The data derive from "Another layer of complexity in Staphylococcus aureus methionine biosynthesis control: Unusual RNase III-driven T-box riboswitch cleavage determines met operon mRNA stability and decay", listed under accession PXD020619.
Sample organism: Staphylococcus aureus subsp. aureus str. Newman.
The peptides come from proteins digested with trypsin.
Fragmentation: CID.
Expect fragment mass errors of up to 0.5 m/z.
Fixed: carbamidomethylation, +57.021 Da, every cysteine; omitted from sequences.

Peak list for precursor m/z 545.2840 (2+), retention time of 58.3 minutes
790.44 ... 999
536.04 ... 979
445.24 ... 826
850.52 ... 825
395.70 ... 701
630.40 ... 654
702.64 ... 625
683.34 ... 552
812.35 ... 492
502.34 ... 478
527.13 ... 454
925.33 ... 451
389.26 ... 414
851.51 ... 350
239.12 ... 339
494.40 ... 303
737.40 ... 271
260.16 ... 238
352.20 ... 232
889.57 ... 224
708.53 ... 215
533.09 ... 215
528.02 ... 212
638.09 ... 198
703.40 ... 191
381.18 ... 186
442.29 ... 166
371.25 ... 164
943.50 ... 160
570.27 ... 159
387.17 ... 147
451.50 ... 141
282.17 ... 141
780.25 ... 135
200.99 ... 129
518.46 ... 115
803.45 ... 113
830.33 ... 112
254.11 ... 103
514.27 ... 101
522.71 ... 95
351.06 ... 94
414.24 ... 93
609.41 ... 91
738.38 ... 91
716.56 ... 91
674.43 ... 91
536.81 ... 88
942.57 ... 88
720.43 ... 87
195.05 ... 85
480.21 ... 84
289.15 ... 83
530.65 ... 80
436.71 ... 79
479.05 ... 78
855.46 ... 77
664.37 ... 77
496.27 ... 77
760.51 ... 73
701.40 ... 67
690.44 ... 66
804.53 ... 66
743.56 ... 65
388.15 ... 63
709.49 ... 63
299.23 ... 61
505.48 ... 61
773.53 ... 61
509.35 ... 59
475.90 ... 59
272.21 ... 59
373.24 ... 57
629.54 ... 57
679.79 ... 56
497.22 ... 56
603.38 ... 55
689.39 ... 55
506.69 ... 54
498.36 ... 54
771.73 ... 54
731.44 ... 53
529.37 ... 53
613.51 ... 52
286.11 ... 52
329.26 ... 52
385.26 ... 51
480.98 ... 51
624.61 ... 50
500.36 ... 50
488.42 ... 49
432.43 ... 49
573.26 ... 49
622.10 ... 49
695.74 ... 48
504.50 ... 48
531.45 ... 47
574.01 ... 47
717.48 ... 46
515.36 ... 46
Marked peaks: 260.16 is y2 +IK | 389.26 is y3 +E | 502.34 is y4 +L | 630.40 is y5 +Q | 790.44 is y6 +C | 395.70 is y6 2+ | 889.57 is y7 +V | 445.24 is y7 2+ | 200.99 is b2 +EA | 701.40 is b6 | 830.33 is b7 +E | 943.50 is b8 +I | 371.25 is y3-H2O | 942.57 is y8-H2O | 282.17 is b3-H2O | 442.29 is b4-H2O | 570.27 is b5-H2O | 683.34 is b6-H2O | 812.35 is b7-H2O | 272.21 is a3 | 536.04 is precursor-H2O 2+
Call: EAVCQLEIK, probability 0.99
Modified residues: only the fixed ones
Formula: C46H80N12O16S
Calculated monoisotopic mass: 1088.5536 Da
Share of listed intensity explained: 45%
Bonds covered: 7 of 8
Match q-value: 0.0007
Precursor neutral mass: 1088.553 Da
Order not fixed by the main ion series: E1-A2